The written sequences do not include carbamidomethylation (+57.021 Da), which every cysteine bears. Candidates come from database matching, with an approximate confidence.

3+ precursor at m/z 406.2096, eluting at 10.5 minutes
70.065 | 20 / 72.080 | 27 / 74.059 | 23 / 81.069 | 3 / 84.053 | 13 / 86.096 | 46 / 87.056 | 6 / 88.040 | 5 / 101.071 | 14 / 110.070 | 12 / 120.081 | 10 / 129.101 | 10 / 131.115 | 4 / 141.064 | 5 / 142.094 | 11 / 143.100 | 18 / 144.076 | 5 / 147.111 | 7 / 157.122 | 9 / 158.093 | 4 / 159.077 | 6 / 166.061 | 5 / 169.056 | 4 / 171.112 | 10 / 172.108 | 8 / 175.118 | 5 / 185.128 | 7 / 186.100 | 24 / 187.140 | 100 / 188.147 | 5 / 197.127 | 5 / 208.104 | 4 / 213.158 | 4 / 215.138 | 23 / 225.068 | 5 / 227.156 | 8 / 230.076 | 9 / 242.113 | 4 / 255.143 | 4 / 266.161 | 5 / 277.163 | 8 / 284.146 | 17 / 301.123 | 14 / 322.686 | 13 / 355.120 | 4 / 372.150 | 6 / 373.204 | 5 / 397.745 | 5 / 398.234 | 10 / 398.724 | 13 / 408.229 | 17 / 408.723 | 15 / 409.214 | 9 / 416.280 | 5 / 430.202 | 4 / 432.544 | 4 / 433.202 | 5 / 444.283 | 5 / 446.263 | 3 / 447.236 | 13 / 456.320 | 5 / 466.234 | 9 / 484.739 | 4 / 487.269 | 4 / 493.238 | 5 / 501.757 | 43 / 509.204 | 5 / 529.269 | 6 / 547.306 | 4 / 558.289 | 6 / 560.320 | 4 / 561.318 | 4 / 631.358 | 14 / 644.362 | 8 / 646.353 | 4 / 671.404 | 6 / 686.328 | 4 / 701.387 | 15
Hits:
#1 TLANDAALYHK 0.90
Modifications: none
Monoisotopic mass: 1215.6248 Da
Intensity explained: 31%
Bonds covered: 8 of 10
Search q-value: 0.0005
Protein: Probable malate:quinone oxidoreductase (mqo, A0ABR6V7E6)
Protein positions: 470-480
Species: Pseudomonas taiwanensis
Precursor neutral mass: 1215.607 Da
Residues whose order the peaks leave open: D5-A6, Y9-H10
Peak identities:
- y1++, 74.059
- imm. L/I, 86.096
- imm. N, 87.056
- imm. D, 88.040
- imm. H, 110.070
- y1-H2O, 129.101
- y1, 147.111
- b2-H2O, 197.127
- b2, 215.138
- y2-H2O, 266.161
- int(ANDA), 372.150
- y7++, 409.214
- y3-NH3, 430.202
- y3, 447.236
- y8++, 466.234
- y9-NH3++, 493.238
- y9++, 501.757
- y10++, 558.289
- y4, 560.320
- y5, 631.358

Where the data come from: The sample was taken from Pseudomonas taiwanensis. Conditions of this sample: strain: VLB120; material: cells. Proteins were subjected to digestion with trypsin. Mass spectrometer used: 6550 iFunnel Q-TOF LC/MS.